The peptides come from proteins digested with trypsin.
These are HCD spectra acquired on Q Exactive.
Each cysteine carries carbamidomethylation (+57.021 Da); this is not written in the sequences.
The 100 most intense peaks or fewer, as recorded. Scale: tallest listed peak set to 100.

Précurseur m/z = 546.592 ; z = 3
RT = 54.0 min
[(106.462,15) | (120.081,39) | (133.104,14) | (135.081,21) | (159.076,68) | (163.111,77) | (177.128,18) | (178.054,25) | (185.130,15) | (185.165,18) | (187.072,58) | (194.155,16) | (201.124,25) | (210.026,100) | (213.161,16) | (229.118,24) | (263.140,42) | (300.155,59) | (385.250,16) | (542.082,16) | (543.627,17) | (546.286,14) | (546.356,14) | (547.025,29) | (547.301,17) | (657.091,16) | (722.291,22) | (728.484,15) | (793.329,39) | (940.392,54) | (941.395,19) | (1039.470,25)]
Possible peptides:
1. DALADIVFADCYHK	0.90
Molecular formula: C73H108N18O23S
Calculated mass: 1636.7555 Da
Backbone bonds with an ion: 6 of 13
Precursor neutral mass: 1636.754 Da
Residues whose order the peaks leave open: D1-A2, A4-I6, D10-K14
Assignments: y5 (722.291); y6 (793.329); y7 (940.392); y8 (1039.470); b2 (187.072); b3 (300.155); a2 (159.076); int AL (185.130); int IV-CO (185.165); int DI-CO (201.124); int IV (213.161); int DI (229.118); immonium F (120.081); y7 isotope (941.395)